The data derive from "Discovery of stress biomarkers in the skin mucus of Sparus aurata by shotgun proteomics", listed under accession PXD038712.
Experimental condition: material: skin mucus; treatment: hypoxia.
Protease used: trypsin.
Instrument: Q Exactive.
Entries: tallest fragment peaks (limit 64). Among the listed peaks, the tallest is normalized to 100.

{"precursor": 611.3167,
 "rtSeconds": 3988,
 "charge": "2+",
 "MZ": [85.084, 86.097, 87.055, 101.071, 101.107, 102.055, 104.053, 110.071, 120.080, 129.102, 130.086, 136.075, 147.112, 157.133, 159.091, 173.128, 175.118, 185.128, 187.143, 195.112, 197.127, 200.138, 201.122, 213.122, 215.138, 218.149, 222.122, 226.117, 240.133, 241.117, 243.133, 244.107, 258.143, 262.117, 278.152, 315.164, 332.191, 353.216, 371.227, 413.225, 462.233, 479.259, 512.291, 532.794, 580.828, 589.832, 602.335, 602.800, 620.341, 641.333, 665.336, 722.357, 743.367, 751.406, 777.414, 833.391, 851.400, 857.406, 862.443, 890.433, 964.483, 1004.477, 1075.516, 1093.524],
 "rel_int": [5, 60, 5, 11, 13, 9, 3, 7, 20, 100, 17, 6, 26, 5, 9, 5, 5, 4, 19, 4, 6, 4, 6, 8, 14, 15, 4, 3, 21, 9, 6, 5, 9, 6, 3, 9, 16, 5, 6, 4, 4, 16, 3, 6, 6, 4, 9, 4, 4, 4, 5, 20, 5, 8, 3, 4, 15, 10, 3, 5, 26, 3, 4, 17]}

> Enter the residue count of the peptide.
10 amino acid residues.

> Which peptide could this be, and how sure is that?
KELEGWFNAK [99%]

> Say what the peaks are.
[(147.112, "y1"), (218.149, "y2"), (332.191, "y3"), (479.259, "y4"), (665.336, "y5"), (722.357, "y6"), (851.400, "y7"), (964.483, "y8"), (1093.524, "y9"), (258.143, "b2"), (371.227, "b3"), (743.367, "b6"), (890.433, "b7"), (1004.477, "b8"), (1075.516, "b9"), (129.102, "y1-H2O"), (130.086, "y1-NH3"), (200.138, "y2-H2O"), (201.122, "y2-NH3"), (315.164, "y3-NH3"), (462.233, "y4-NH3"), (833.391, "y7-H2O"), (240.133, "b2-H2O"), (241.117, "b2-NH3"), (353.216, "b3-H2O"), (101.107, "a1"), (862.443, "a7"), (602.800, "precursor-NH3^2"), (215.138, "internal EL-CO"), (243.133, "internal EL"), (244.107, "internal GW"), (262.117, "internal FN"), (86.097, "imm. L/I"), (87.055, "imm. N"), (102.055, "imm. E"), (120.080, "imm. F"), (159.091, "imm. W")]

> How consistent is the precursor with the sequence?
m/z calculated: 611.3168. Resulting error: -0.1 ppm.

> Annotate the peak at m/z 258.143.
m/z 258.143 is assigned as b2, that is, the first 2 residues (KE), charge 1+.